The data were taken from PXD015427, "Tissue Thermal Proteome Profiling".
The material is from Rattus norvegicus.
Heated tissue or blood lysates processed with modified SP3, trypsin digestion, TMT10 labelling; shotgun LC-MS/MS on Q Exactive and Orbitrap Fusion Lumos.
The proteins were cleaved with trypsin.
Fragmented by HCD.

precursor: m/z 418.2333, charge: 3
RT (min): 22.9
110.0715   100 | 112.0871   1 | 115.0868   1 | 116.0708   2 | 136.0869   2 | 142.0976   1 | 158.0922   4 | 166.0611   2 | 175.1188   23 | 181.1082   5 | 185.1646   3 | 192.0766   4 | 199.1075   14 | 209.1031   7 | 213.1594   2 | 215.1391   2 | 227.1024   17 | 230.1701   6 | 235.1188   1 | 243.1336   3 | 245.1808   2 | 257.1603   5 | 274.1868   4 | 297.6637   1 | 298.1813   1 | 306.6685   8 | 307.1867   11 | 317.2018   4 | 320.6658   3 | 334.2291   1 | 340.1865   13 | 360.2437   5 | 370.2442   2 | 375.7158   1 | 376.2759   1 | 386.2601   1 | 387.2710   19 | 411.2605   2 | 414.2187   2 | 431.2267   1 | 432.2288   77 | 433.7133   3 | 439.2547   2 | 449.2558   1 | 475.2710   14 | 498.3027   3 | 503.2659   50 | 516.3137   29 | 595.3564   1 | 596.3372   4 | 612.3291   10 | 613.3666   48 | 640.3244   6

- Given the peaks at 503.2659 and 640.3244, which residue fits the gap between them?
  The spacing of 137.0585 matches histidine (H), whose residue mass is 137.0589.

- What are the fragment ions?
  110.0715 (imm H), 112.0871 (imm R-NH3), 158.0922 (y1-NH3), 175.1188 (y1), 181.1082 (int(AH-CO)), 185.1646 (int(LV-CO)), 199.1075 (int(PE-CO)), 209.1031 (int(AH)), 213.1594 (int(LV)), 215.1391 (int(EL-CO)), 227.1024 (int(PE)), 230.1701 (cleaved tag), 235.1188 (int(HP)), 243.1336 (int(EL)), 257.1603 (y2-NH3), 274.1868 (y2), 298.1813 (y5-H2O^2+), 307.1867 (y5^2+), 317.2018 (b1), 320.6658 (b4^2+), 340.1865 (int(PEL)), 370.2442 (y3-NH3), 375.7158 (y6^2+), 387.2710 (y3), 414.2187 (b2-H2O), 432.2288 (b2), 433.7133 (b6^2+), 439.2547 (int(PELV)), 475.2710 (a3), 498.3027 (y4-H2O), 503.2659 (b3), 516.3137 (y4), 595.3564 (y5-H2O), 596.3372 (y5-NH3), 612.3291 (a4), 613.3666 (y5), 640.3244 (b4)

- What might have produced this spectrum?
  1. (+229.16)-SDAHPELVR - near certain, 99%

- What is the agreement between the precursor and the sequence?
  Against the calculated m/z of 418.2331, the error is +0.5 ppm.

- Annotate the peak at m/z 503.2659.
  The signal at m/z 503.2659 corresponds to b3, namely the first 3 residues (SDA), charge 1+.

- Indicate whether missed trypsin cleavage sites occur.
  No.

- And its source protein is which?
  KN motif and ankyrin repeat domain-containing protein 2 (Kank2, D3ZD05), residues 630 to 638.